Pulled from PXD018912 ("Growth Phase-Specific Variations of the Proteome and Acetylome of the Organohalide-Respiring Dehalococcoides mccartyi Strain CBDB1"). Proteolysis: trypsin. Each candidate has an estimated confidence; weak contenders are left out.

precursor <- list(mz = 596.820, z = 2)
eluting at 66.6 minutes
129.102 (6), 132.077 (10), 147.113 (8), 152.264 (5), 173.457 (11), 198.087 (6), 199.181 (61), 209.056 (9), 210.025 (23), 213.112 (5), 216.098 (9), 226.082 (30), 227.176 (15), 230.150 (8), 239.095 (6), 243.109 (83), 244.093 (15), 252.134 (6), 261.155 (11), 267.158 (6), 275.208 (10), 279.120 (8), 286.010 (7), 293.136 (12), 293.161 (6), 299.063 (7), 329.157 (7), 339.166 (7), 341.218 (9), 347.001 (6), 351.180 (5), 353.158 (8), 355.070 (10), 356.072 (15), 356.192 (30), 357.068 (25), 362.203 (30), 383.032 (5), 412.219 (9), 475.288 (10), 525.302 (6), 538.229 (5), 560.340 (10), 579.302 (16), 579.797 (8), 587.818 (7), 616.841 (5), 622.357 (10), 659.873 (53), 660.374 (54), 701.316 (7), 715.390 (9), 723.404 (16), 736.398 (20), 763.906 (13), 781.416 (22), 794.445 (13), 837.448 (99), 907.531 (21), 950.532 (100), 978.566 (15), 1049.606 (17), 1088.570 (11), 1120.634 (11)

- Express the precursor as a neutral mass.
  M = (m/z − 1.00728) × 2 = 1191.625 Da.

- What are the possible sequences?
  NQITNFLTNK, 99%

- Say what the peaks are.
  129.102 -> y1-H2O; 147.113 -> y1; 198.087 -> int. TN-H2O; 216.098 -> int. TN; 226.082 -> b2-NH3; 243.109 -> b2; 261.155 -> y2; 339.166 -> b3-NH3; 356.192 -> b3; 362.203 -> y3; 475.288 -> y4; 587.818 -> parent-H2O^2; 622.357 -> y5; 736.398 -> y6; 837.448 -> y7; 950.532 -> y8